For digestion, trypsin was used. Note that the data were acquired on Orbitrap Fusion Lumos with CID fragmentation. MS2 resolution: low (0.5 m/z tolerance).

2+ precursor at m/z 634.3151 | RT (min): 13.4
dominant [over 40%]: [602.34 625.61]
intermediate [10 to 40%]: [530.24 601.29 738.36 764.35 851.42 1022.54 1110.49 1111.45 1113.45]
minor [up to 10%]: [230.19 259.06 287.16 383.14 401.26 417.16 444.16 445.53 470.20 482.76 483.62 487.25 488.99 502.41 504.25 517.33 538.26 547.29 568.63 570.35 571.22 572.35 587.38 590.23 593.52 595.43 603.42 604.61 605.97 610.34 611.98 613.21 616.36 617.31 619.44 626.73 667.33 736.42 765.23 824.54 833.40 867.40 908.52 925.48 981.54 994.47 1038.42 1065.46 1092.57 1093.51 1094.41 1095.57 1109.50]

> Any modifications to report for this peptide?
Yes, the peptide has a TMT 6/10/11-plex tag on the N-terminus.

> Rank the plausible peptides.
[+229.1629]-GNEAYSGNAR
Assignment confidence: very strong, 99%
Other contenders: none found

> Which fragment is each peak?
287.16 [b1], 401.26 [b2], 417.16 [y4], 487.25 [y5-NH3], 502.41 [a3], 504.25 [y5], 530.24 [b3], 601.29 [b4], 625.61 [p-H2O(2+)], 667.33 [y6], 736.42 [a5], 738.36 [y7], 764.35 [b5], 765.23 [b5+i], 833.40 [b6-H2O], 851.42 [b6], 867.40 [y8], 908.52 [b7], 981.54 [y9], 1022.54 [b8], 1093.51 [b9], 1094.41 [b9+i]

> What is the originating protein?
Rho GTPase-activating protein 21 (ARHGAP21, Q5T5U3), residues 185 to 194.

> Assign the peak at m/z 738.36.
Identity of m/z 738.36: y7 - the last 7 residues (AYSGNAR), charge 1+.

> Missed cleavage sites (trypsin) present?
It has none.

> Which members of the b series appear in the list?
b1, b2, b3, b4, b5, b6, b7, b8 and b9.